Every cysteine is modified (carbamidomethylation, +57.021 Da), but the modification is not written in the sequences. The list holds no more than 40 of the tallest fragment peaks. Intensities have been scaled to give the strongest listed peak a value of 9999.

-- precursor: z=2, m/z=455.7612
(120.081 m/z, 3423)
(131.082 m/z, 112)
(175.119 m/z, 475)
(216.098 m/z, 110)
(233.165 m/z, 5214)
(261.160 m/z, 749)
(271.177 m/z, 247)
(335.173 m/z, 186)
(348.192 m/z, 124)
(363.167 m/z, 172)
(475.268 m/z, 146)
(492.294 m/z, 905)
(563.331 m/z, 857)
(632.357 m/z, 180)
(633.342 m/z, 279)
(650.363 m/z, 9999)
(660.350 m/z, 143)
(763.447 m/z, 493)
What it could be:
* FISAGFLR	almost certain, 99%
Modified residues: none | Elemental formula: C44H67N11O10 | Calculated mass: 909.5072 Da | Precursor mass error: +0.7 ppm | From protein: Spermatogenesis-associated protein 1 (SPATA1, Q5VX52) | Species: Homo sapiens | Measured neutral mass: 909.508 Da
Interpreted peaks:
* 175.119 = y1
* 492.294 = y4
* 563.331 = y5
* 650.363 = y6
* 763.447 = y7
* 261.160 = b2
* 348.192 = b3
* 271.177 = y2-NH3
* 475.268 = y4-NH3
* 632.357 = y6-H2O
* 633.342 = y6-NH3
* 233.165 = a2
* 216.098 = internal SAG
* 363.167 = internal SAGF
* 120.081 = imm(F)

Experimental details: Sample species: Homo sapiens. The digestion used trypsin. The fragmentation method was HCD.